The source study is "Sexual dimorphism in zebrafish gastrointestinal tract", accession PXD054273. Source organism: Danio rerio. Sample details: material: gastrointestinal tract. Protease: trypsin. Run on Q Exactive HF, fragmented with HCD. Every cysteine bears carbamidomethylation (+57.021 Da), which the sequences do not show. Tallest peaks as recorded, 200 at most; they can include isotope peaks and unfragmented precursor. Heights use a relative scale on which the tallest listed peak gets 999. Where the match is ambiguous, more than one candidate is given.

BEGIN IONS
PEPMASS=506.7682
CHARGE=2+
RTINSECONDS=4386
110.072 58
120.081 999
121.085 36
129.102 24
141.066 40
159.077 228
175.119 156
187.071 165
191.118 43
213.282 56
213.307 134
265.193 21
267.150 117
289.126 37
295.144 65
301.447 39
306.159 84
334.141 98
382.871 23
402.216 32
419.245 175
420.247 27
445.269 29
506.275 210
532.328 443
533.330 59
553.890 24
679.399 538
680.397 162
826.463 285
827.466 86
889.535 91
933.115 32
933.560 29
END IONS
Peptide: DAFFLLMR (prob. 0.99)
Mods: none
Molecular formula: C48H73N11O11S
Precursor error: +0.7 ppm
Explained intensity: 81%
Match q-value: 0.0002
Residues whose order the peaks leave open: D1-A2
Ion assignments:
m/z 120.081: imm F
m/z 679.399: y5
m/z 532.328: y4
m/z 826.463: y6
m/z 159.077: a2
m/z 419.245: y3
m/z 187.071: b2
m/z 680.397: y5 iso1
m/z 175.119: y1
m/z 267.150: internal FF-CO
m/z 334.141: b3
m/z 827.466: y6 iso1
m/z 306.159: y2
m/z 295.144: internal FF
m/z 533.330: y4 iso1
m/z 121.085: imm F iso1
m/z 402.216: y3-NH3
m/z 420.247: y3 iso1